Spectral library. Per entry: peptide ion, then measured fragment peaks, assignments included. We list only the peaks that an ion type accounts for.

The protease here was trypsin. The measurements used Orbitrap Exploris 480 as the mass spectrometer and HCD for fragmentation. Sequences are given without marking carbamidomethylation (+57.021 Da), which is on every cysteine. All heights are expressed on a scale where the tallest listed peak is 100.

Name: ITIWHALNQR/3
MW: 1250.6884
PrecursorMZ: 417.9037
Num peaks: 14
110.071 42 immonium H
159.092 58 immonium W
175.119 33 y1
187.144 93 a2
215.139 33 b2
369.703 94 y6^2+
454.231 34 y7-NH3^2+
462.743 69 y7^2+
519.287 22 y8^2+
530.303 30 y4
569.809 57 y9^2+
601.342 100 y5
738.399 82 y6
924.478 45 y7
Estimated confidence: very strong

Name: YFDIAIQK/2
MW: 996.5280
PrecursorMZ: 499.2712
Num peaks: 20
101.071 6 immonium Q
120.081 36 immonium F
129.102 24 y1-H2O
130.086 7 y1-NH3
136.076 100 immonium Y
147.113 14 y1
242.150 8 int. IQ
257.160 6 y2-H2O
258.145 8 y2-NH3
275.171 12 y2
283.144 42 a2
300.155 13 int. DIA
311.138 6 b2
388.256 6 y3
426.165 7 b3
447.223 5 int. FDIA
459.293 10 y4
572.376 10 y5
687.403 39 y6
834.472 19 y7
Estimated confidence: very strong